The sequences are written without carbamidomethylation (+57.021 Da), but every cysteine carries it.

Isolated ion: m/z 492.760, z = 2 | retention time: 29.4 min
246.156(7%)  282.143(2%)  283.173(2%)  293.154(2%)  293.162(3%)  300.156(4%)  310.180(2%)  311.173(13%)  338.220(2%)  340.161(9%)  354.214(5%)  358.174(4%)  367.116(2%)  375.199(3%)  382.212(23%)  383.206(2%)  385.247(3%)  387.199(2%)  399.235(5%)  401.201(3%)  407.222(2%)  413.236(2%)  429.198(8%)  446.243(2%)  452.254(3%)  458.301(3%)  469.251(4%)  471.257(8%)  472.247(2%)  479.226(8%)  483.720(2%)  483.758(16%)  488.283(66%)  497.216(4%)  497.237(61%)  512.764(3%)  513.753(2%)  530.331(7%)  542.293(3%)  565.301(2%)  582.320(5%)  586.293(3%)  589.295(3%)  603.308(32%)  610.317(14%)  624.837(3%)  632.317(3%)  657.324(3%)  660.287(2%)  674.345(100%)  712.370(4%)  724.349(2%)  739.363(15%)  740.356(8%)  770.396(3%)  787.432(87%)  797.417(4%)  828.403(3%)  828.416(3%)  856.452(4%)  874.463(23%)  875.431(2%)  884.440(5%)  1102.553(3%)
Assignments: 246.156 (y2) | 375.199 (y3) | 488.283 (y4) | 603.308 (y5) | 674.345 (y6) | 787.432 (y7) | 856.452 (y8) | 311.173 (b3) | 382.212 (b4) | 497.237 (b5) | 610.317 (b6) | 739.363 (b7) | 358.174 (y3-NH3) | 471.257 (y4-NH3) | 586.293 (y5-NH3) | 293.154 (y5-H2O²⁺) | 657.324 (y6-NH3) | 770.396 (y7-NH3) | 293.162 (b3-H2O) | 479.226 (b5-H2O) | 283.173 (a3) | 354.214 (a4) | 483.758 (precursor-H2O²⁺) | 300.156 (int LAD) | 429.198 (int ADIE)
Candidates:
#1 QS[-18.0106]LADIEAR	0.75

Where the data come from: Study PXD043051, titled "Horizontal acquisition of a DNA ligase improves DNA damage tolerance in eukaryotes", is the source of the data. Species sampled: Adineta vaga. The sample: material: whole animal soluble protein extract. Digestion: trypsin. For these measurements the instrument was timsTOF Pro.